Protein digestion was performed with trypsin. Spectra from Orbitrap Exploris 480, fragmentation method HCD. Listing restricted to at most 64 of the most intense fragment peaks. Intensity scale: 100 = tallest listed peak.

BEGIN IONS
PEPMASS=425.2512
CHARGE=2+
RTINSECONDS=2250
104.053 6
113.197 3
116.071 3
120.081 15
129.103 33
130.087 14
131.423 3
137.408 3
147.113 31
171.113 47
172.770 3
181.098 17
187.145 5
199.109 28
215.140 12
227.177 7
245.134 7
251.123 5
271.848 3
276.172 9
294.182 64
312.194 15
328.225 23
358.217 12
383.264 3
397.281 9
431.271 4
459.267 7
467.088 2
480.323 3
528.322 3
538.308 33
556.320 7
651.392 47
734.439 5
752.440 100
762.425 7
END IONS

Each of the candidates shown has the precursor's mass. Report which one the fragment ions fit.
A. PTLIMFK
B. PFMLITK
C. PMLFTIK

Answer: A, PTLIMFK. Matched b and y ions per candidate: 8 for A, 2 for B and 2 for C.

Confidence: high, 98%
Marked peaks: 752.440 = y_6 | 294.182 = y_2 | 171.113 = a_2 | 651.392 = y_5 | 538.308 = y_4 | 129.103 = y_1-H2O | 147.113 = y_1 | 199.109 = b_2 | 328.225 = internal TLI | 181.098 = b_2-H2O | 312.194 = b_3 | 120.081 = imm(F) | 130.087 = y_1-NH3 | 215.140 = internal TL | 358.217 = internal LIM | 276.172 = y_2-H2O | 245.134 = internal IM | 227.177 = internal LI | 556.320 = b_5 | 459.267 = internal TLIM | 104.053 = imm(M) | 187.145 = internal TL-CO | 528.322 = a_5